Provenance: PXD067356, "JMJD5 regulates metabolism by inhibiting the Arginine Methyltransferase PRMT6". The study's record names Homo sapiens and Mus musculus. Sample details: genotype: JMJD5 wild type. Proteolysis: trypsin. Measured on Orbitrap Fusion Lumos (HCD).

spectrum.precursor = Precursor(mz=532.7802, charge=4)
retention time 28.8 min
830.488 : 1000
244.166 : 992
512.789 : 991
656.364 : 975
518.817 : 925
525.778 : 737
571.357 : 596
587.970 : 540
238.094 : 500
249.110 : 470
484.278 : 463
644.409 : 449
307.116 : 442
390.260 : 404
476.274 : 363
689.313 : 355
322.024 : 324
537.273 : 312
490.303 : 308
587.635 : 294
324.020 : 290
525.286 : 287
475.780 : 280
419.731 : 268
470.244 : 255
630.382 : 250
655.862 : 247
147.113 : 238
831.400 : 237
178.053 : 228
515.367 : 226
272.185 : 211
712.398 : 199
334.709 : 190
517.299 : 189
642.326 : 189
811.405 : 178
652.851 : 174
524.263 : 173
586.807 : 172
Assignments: y1 +K 147.11, y7 811.41, y9^2 +YV 537.27, y10^2 +V 586.81, b5 571.36, b6^2 +P 334.71, y11-NH3^2 642.33, b8-NH3^2 470.24
Leading candidate: LTRSLPC[Carbamidomethyl]QVYVNHGENLK
Estimated confidence: probable
Theoretical neutral mass: 2127.0895 Da; Explained intensity: 13%; Backbone bonds with an ion: 6 of 17; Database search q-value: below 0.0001; Measured neutral mass: 2127.092 Da